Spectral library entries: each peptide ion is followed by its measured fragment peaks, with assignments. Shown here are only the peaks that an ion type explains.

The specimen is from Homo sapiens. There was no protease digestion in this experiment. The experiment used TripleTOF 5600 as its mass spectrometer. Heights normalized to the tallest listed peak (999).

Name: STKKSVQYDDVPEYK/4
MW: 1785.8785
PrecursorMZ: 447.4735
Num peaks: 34
129.103 107 y1-H2O
130.085 19 y1-NH3
136.077 109 immonium Y
147.114 40 y1
161.089 19 a2
189.087 31 b2
199.108 80 internal PE-CO
227.101 147 internal PE
259.634 11 y4-H2O++
268.639 310 y4++
292.163 39 y2-H2O
310.175 300 y2
390.160 56 internal PEY
394.122 41 internal YDD
417.879 47 b11+++
421.204 111 y3-H2O
439.219 62 y3
461.745 11 b8++
518.255 30 y4-H2O
519.262 61 b9++
522.187 17 internal QYDD
536.271 999 y4
576.778 911 b10++
577.288 59 b10++ 13C
617.310 32 y5-H2O
626.319 115 b11++
631.379 20 b6
635.335 12 y5
741.438 16 b7-H2O
759.442 32 b7
922.509 31 b8
1134.564 65 b10-H2O
1152.544 26 b10
1251.642 23 b11
Match probability: 99%